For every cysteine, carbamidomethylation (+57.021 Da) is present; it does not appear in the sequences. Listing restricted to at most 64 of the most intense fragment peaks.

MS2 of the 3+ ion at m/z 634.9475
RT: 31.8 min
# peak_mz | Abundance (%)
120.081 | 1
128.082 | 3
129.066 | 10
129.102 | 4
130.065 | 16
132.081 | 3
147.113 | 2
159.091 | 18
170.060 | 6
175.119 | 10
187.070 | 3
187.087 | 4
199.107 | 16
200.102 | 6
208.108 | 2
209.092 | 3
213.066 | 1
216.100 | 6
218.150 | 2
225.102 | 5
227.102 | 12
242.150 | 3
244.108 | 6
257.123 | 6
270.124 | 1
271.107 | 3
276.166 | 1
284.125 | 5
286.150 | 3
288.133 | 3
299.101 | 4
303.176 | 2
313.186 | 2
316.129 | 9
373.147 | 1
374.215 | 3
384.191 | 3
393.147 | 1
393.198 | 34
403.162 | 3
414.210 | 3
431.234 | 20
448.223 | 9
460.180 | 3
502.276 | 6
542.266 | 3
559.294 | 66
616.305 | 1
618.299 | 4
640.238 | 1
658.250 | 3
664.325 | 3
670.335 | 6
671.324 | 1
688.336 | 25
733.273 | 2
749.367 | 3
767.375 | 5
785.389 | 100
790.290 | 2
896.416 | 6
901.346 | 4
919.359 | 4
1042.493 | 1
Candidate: WESSEGWGAQPEGAGAQR
Match confidence: 0.99
Alternatives: none close
Mods: none
Molecular formula: C81H115N25O29
Source protein: Sorting nexin-9 (SNX9, Q9Y5X1)
Protein positions: 119-136
Organism: Homo sapiens
Peak identities:
mz,ion
129.07,internal-GA
159.09,imm(W)
175.12,y1+
187.07,internal-EG
199.11,internal-PE-CO
200.10,internal-AQ
209.09,internal-PE-H2O
227.10,internal-PE
244.11,internal-GW
257.12,internal-GAQ
284.13,internal-PEG
286.15,y2-NH3+
288.13,a2+
303.18,y2+
316.13,b2+
373.15,internal-EGW
374.22,y3+
384.19,y8-H2O++
393.20,y8++
403.16,b3+
414.21,y4-NH3+
431.23,y4+
448.22,y9-H2O++
460.18,internal-SEGW
502.28,y5+
542.27,y6-NH3+
559.29,y6+
658.25,b6-H2O+
688.34,y7+
767.38,y8-H2O+
785.39,y8+
896.42,y9-NH3+
901.35,b8-H2O+
919.36,b8+

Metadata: The origin of the sample is Homo sapiens. Note that fragmentation was by HCD.